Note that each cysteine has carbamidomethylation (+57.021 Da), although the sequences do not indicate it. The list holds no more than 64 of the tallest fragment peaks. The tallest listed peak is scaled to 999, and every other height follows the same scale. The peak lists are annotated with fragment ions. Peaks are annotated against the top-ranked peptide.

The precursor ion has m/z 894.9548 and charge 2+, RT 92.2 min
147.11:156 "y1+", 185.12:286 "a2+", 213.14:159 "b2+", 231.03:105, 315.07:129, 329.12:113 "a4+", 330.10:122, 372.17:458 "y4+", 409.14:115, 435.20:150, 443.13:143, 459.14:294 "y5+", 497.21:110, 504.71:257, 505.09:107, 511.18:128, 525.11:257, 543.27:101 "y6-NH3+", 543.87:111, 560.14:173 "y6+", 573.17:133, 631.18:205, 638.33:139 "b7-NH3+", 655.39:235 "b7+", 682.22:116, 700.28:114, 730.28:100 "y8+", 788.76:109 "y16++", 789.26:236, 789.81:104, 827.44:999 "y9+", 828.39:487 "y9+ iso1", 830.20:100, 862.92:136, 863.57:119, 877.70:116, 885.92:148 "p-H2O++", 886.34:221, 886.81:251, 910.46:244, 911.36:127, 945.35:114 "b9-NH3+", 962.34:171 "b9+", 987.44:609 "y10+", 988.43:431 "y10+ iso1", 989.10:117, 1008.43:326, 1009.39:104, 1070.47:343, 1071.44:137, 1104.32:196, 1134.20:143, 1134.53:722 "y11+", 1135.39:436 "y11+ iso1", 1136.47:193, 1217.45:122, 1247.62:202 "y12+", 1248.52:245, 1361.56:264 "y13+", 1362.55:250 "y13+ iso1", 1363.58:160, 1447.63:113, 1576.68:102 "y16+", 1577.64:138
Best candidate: VLSGANIM[Oxidation]CPGLTSPGAK
Confidence in the match: 0.99
Mods: oxidation on M8
Formula: C75H129N21O25S2
Precursor mass error: +2.3 ppm
Share of listed intensity explained: 54%
Cleavages seen: 11 of 17
Measured neutral mass: 1787.895 Da

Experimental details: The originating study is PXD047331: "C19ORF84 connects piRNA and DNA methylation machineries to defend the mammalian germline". Sample source (organism): Mus musculus. Digestion protease: trypsin. Note that the data were acquired on Orbitrap Fusion Lumos with HCD fragmentation. Expect fragment mass errors of up to 0.5 m/z.